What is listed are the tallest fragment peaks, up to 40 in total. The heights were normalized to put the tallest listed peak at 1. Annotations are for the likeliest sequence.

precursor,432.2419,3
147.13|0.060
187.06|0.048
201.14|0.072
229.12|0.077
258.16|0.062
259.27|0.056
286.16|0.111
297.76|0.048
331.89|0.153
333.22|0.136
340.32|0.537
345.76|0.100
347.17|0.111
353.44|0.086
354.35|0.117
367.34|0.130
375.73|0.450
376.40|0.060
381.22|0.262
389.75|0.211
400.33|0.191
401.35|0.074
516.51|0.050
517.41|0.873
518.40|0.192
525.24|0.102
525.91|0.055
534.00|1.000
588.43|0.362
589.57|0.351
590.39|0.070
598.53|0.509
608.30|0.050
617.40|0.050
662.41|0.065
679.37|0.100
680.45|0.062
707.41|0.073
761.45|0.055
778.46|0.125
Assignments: y10^2 at 534.00, y5 at 517.41, y11^2 at 598.53, y6 at 588.43, b7^2 at 389.75, y4-H2O at 400.33, b7 at 778.46, b6^2 at 354.35, y3 at 347.17, b2 at 229.12, b6 at 707.41, a2 at 201.14, y1 at 147.13, b7-NH3 at 761.45, b5^2 at 297.76
Call: VENHNLAVASLK - firm
Monoisotopic mass: 1293.7041 Da
Explained intensity: 53%
From protein: Large ribosomal subunit protein uL22 (rplV, Q601K9)
Measured neutral mass: 1293.704 Da
Residues whose order the peaks leave open: N3-N5, V8-A9, S10-L11

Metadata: Organisms in this study: Mesomycoplasma hyopneumoniae 232 and Mycoplasma feriruminatoris. Experimental condition: strain: 232; material: cells; medium: Hayflick medium without glucose with 0.5% sodium pyruvate; time: 48 h growth. Digestion enzyme: trypsin. Fragment spectra were generated by CID and measured on LTQ Orbitrap Velos. Low-resolution MS/MS; allow 0.5 m/z on fragment masses.